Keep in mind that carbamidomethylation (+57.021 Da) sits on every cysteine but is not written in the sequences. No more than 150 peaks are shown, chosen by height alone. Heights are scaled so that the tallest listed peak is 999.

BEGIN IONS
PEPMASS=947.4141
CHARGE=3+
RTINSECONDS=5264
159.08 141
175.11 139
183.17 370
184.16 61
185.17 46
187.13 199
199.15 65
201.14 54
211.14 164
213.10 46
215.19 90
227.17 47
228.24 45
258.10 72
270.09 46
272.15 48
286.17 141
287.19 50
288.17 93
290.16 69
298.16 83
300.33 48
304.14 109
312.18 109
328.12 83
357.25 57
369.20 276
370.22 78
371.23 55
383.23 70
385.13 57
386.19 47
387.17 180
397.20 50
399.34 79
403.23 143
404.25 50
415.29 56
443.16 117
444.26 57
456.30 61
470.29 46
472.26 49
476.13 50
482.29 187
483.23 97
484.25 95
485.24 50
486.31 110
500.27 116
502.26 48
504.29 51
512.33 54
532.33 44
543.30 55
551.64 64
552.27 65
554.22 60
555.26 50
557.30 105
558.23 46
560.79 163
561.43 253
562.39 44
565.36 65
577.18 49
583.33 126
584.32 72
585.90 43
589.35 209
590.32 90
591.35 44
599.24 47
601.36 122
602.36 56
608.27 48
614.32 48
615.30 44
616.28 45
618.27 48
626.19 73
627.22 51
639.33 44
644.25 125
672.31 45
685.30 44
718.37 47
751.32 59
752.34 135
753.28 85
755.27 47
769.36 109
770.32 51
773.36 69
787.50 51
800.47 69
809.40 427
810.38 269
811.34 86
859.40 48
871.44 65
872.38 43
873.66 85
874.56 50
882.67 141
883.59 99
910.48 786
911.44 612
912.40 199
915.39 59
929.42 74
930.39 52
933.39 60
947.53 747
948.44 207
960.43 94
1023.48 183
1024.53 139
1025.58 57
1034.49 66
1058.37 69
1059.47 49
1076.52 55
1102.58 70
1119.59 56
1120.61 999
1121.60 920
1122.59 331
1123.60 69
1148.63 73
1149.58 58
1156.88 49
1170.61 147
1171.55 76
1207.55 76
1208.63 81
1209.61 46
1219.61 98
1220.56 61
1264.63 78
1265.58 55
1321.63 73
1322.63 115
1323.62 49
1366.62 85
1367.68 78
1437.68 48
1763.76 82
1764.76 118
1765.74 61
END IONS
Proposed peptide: DAVTLTWCEPDDDGGSPITGYWVER as its M+1 isotope
Est. probability: 65%
Precursor neutral mass: 2839.220 Da (M+1 peak)
Interpreted peaks: 175.11 [y1 +R], 304.14 [y2 +E], 403.23 [y3 +V], 589.35 [y4 +W], 752.34 [y5 +Y], 809.40 [y6 +G], 910.48 [y7 +T], 1023.48 [y8 +I], 1120.61 [y9 +P], 560.79 [y9++], 1207.55 [y10 +S], 1264.63 [y11 +G], 1321.63 [y12 +G], 1763.76 [y16], 882.67 [y16++], 1170.61 [y20++], 187.13 [b2 +DA], 286.17 [b3 +V], 387.17 [b4 +T], 500.27 [b5 +L], 601.36 [b6 +T], 787.50 [b7 +W], 1076.52 [b9 +CE], 1102.58 [y9-H2O], 873.66 [y16-H2O++], 369.20 [b4-H2O], 482.29 [b5-H2O], 583.33 [b6-H2O], 769.36 [b7-H2O], 929.42 [b8-H2O], 159.08 [W immonium], 370.22 [b4-H2O isotope], 404.25 [y3 isotope], 590.32 [y4 isotope], 602.36 [b6 isotope], 753.28 [y5 isotope], 770.32 [b7-H2O isotope], 810.38 [y6 isotope], 930.39 [b8-H2O isotope], 1024.53 [y8 isotope], 1265.58 [y11 isotope]

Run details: Sample from Homo sapiens. The sample: material: skeletal muscle biopsy; clinical group: healthy (no neuromuscular disorder); extract: whole tissue protein lysate, tryptic digest. Proteolytic enzyme: trypsin. Fragmentation was carried out by HCD, with Orbitrap Fusion Lumos as the instrument. Fragment masses are of low resolution, good to about 0.5 m/z.